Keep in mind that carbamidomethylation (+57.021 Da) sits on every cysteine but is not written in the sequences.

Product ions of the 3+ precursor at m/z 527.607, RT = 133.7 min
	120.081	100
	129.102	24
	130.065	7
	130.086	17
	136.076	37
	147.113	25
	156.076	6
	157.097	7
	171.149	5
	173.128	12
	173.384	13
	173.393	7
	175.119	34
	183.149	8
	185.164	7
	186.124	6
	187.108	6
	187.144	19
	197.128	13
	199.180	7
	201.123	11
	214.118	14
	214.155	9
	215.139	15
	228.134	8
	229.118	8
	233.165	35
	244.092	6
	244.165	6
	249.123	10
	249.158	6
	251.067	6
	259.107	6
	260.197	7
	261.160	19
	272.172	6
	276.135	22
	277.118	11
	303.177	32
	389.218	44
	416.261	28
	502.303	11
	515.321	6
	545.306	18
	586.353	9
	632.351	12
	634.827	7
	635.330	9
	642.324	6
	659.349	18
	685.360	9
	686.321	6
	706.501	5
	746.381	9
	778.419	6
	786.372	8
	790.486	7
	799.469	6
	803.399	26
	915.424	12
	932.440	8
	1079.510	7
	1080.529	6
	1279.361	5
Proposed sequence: IFQIFEGSNEIQR
Est. probability: 0.99
Modified residues: none | Share of listed intensity explained: 55% | Bonds covered: 11 of 12 | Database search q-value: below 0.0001
Peak annotations:
175.119 → y1
303.177 → y2
416.261 → y3
545.306 → y4
659.349 → y5
746.381 → y6
803.399 → y7
932.440 → y8
1079.510 → y9
261.160 → b2
389.218 → b3
502.303 → b4
778.419 → b6
642.324 → y5-NH3
786.372 → y7-NH3
915.424 → y8-NH3
632.351 → b5-NH3
233.165 → a2
244.092 → int(NE)
249.123 → int(FE-CO)
259.107 → int(FE-H2O)
276.135 → int(FQ)
277.118 → int(FE)
120.081 → Imm-F

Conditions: Sample conditions: organism: human gut microbiota; material: fecal microbes (stool). The digesting enzyme was trypsin. The mass spectrometer used was Orbitrap Fusion, with HCD as the fragmentation method.